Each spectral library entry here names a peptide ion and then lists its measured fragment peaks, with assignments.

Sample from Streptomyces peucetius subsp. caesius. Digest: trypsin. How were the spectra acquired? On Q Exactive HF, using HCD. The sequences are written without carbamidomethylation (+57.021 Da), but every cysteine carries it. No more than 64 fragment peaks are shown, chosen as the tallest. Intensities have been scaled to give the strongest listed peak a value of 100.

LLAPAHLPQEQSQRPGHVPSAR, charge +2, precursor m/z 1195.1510
175.120:22 <y1>
199.180:5 <a2>
225.699:5
227.177:5 <b2>
246.157:4 <y2>
278.161:5
298.768:12
298.810:5
298.893:12
298.936:7
299.021:6
306.159:10 <internal-PAH>
350.182:6
377.193:5 <internal-APAH>
390.251:4
413.218:5 <y4-NH3>
419.239:15 <internal-PAHL>
430.242:32 <y4>
490.281:7
529.314:8 <y5>
532.325:6
575.369:11 <a6>
588.353:6
603.364:32 <b6>
645.409:6
666.374:8 <y6>
688.451:17 <a7>
716.445:53 <b7>
820.442:38 <y8>
837.432:11 <y15^2>
838.422:4
894.466:5
931.000:4 <b17^2>
962.499:9 <y17^2>
980.537:9 <b18^2>
1038.039:9 <y19-NH3^2>
1046.552:20 <y19^2>
1070.595:16 <b10>
1082.578:6
1117.097:13
1165.134:15
1173.149:6
1174.139:16
1177.636:16
1180.157:8
1186.165:26
1186.642:100 <precursor-NH3^2>
1197.165:8
1198.649:5 <b11>
1303.687:4
1319.693:13 <y12>
1517.751:15
1569.862:17 <b14>
1613.816:16
1631.846:9
1656.818:49 <y15-NH3>
1673.847:15 <y15>
1769.916:8 <y16-NH3>
1932.074:5 <a18>
1960.064:8 <b18>
2187.213:5
2215.204:10 <b21>
2233.282:5
2234.176:6
How sure: 99%